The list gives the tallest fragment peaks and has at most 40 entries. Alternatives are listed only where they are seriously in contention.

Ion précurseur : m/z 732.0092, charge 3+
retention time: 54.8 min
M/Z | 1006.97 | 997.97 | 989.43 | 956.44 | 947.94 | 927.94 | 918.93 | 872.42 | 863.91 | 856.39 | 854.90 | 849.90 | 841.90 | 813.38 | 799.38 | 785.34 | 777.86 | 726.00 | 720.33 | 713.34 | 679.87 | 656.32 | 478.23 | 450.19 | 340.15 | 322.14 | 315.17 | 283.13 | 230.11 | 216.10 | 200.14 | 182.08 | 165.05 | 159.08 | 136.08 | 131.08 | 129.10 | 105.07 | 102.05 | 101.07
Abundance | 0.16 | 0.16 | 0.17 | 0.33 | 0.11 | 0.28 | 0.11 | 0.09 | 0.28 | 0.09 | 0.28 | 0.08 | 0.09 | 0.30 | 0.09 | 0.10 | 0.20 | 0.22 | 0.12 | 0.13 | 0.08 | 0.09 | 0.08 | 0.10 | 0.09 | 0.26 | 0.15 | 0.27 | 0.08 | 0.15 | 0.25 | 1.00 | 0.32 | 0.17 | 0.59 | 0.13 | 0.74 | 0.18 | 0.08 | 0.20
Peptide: AKDYGSYAQ[Deamidated]GRINEATQGTY
Conf.: 0.65
Alternative assignments: AKDYGSYAQGRIN[Deamidated]EATQGTY, 0.20
Measured neutral mass: 2193.006 Da
Peak annotations (top candidate):
mz,ion
182.08,y1
136.08,Y immonium
956.44,b18(2+)
813.38,b15(2+)
927.94,b17(2+)
854.90,b16-H2O(2+)
863.91,b16(2+)
283.13,y2
322.14,y3-H2O
200.14,b2
726.00,prec-H2O(3+)
777.86,b14(2+)
101.07,Q immonium
989.43,y18-NH3(2+)
159.08,internal GT
997.97,b19-H2O(2+)
1006.97,b19(2+)
315.17,b3
713.34,b13(2+)
131.08,internal GT-CO
918.93,b17-H2O(2+)
947.94,b18-NH3(2+)
785.34,b7
656.32,b12(2+)
340.15,y3
856.39,b8
230.11,internal TQ
102.05,E immonium
478.23,b4

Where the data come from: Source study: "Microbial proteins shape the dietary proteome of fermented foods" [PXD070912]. Recorded for this sample: material: tempeh; extract: SDS lysate, S-Trap tryptic peptides. Digestion: trypsin. These are HCD spectra acquired on Orbitrap Exploris 480.